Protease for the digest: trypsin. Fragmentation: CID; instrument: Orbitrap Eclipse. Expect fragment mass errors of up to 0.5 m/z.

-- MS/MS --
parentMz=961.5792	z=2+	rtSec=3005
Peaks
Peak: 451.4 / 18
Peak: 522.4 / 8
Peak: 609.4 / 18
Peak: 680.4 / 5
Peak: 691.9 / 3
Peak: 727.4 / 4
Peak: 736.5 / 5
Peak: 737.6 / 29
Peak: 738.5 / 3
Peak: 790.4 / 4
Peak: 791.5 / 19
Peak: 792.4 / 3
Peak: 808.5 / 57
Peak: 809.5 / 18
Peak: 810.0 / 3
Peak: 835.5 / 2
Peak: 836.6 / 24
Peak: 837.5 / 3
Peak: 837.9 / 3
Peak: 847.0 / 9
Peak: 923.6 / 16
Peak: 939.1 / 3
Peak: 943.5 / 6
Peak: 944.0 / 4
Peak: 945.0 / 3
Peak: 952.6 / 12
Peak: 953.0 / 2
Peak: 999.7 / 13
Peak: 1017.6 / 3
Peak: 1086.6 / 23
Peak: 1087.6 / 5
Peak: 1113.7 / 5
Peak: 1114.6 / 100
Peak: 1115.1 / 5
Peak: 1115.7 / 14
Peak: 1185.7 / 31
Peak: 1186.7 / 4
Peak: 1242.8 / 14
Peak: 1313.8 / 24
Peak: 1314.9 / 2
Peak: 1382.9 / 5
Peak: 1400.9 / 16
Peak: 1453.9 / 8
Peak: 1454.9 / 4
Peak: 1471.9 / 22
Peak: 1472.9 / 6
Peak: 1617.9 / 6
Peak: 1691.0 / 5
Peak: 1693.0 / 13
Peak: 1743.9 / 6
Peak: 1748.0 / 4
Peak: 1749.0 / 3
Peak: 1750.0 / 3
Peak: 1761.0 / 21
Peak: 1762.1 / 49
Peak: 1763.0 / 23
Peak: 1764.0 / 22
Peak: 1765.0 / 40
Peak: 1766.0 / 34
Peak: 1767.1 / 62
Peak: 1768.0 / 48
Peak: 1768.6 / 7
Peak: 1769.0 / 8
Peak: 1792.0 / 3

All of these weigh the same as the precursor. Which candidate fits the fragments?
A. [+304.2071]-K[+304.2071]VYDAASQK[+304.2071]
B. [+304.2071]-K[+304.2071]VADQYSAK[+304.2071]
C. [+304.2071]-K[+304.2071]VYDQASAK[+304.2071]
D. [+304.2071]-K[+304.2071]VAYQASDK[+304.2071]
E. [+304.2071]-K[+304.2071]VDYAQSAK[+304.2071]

[+304.2071]-K[+304.2071]VYDQASAK[+304.2071], labeled C. Looking at matched b and y ions, we get 11 for A, 11 for B, 17 for C, 7 for D and 13 for E.

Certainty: high, 99%
Interpreted peaks: 451.4 y1, 522.4 y2, 609.4 y3, 680.4 y4, 808.5 y5, 923.6 y6, 1086.6 y7, 1185.7 y8, 737.6 b1, 836.6 b2, 999.7 b3, 1114.6 b4, 1242.8 b5, 1313.8 b6, 1400.9 b7, 1471.9 b8, 736.5 b8++, 790.4 y5-H2O, 791.5 y5-NH3, 1382.9 b7-H2O, 1453.9 b8-H2O, 952.6 precursor-H2O++, 738.5 b1 isotope, 792.4 y5-NH3 isotope, 809.5 y5 isotope, 837.5 b2 isotope, 1087.6 y7 isotope, 1186.7 y8 isotope, 1314.9 b6 isotope, 1472.9 b8 isotope